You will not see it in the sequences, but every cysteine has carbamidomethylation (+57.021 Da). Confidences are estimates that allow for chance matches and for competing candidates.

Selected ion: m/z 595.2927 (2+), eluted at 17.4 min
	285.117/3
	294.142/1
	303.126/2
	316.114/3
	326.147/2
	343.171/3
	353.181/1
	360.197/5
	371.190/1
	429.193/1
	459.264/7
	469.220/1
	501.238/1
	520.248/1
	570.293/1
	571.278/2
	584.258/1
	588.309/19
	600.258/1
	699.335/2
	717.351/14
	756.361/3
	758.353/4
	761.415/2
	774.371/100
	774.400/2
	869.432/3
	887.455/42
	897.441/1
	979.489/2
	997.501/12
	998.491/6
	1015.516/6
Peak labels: y3 = 360.197; y4 = 459.264; y5 = 588.309; y6 = 717.351; y7 = 774.371; y8 = 887.455; y9 = 1015.516; b3 = 303.126; y3-NH3 = 343.171; y5-H2O = 570.293; y5-NH3 = 571.278; y6-H2O = 699.335; y7-H2O = 756.361; y9-H2O = 997.501; y9-NH3 = 998.491; b3-H2O = 285.117; b6-H2O = 584.258; int(GEE) = 316.114; int(LGEE) = 429.193
Proposed peptides:
1. SSQLGEEVNAR (0.99)
Chemical formula: C47H80N16O20; Theoretical neutral mass: 1188.5735 Da; Cleavages seen: 7 of 10; Source protein: Apolipoprotein A-I-like (LOC113059710, A0A6P6LHG7); Measured neutral mass: 1188.571 Da; Stretches of unproven order: N9-R11

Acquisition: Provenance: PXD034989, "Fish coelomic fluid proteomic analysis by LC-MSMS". Cleaved with trypsin. The instrument was timsTOF Pro.